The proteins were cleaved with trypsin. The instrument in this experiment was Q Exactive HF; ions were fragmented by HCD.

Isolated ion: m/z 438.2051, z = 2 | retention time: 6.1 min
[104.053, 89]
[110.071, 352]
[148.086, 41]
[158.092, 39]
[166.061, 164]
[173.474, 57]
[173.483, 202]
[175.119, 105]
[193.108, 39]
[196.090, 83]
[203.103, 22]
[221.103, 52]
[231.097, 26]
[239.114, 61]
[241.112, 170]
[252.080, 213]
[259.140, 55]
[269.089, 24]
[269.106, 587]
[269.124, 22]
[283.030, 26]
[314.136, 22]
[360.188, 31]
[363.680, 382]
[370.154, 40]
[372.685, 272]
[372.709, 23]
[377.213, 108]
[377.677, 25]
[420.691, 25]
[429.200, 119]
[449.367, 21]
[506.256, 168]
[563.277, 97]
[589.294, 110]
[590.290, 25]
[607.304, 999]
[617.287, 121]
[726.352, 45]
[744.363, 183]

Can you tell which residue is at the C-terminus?
The residue is arginine (R).

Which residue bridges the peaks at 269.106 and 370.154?
The match is threonine (T): gap 101.048, residue mass 101.048.

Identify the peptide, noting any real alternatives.
MHTETTR (prob. 99%)

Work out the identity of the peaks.
104.05 imm(M)
110.07 imm(H)
158.09 y1-NH3+
175.12 y1+
203.10 internal-TT
221.10 internal-HT-H2O
231.10 internal-TE
239.11 internal-HT
241.11 a2+
259.14 y2-NH3+
269.11 b2+
360.19 y3-NH3+
363.68 y6-H2O++
370.15 b3+
372.69 y6++
377.21 y3+
429.20 precursor-H2O++
506.26 y4+
589.29 y5-H2O+
607.30 y5+
726.35 y6-H2O+
744.36 y6+

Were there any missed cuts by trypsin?
No.

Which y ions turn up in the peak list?
y1, y3, y4, y5 and y6.